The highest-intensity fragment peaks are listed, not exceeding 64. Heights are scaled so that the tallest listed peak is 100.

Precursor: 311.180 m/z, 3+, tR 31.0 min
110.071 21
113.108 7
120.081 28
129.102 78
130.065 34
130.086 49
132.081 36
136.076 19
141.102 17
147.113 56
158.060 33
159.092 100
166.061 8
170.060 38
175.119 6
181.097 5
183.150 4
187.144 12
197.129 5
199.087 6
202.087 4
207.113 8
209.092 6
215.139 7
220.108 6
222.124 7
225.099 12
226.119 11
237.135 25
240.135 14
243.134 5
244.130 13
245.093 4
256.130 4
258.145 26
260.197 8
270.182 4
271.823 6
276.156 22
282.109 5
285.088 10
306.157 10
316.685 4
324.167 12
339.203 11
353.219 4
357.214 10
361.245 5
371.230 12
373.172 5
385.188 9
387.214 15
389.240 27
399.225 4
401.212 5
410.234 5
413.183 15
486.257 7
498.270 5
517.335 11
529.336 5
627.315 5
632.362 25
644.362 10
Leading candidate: IWDKLEK
Confidence: secure, 99%
Mods: none; Intensity explained: 44%; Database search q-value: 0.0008; Source protein: Leucine-rich PPR motif-containing protein, mitochondrial (Lrpprc, G3GV47); Protein's organism: Cricetulus griseus; Measured neutral mass: 930.518 Da; Stretches of unproven order: I1-W2
Peak annotations: y1+ = 147.113, y2+ = 276.156, y3+ = 389.240, y4+ = 517.335, y5+ = 632.362, y5++ = 316.685, y1-H2O+ = 129.102, y1-NH3+ = 130.086, y2-H2O+ = 258.145, y3-H2O+ = 371.230, y6-NH3++ = 401.212, int. DKL = 357.214, int. DKLE = 486.257, imm W = 159.092

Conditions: The sample originates from Cricetulus griseus. Sample details: strain: CHO-K1GS (non-antibody producing); material: cell pellet; medium: CD FortiCHO with 4 mM L-glutamine; treatment: cycloheximide before harvest; dose: 100 µg/ml for 5 min; time: 96 h (exponential phase). Enzyme used for proteolysis: trypsin. The spectra come from Orbitrap Eclipse, and fragmentation was by HCD.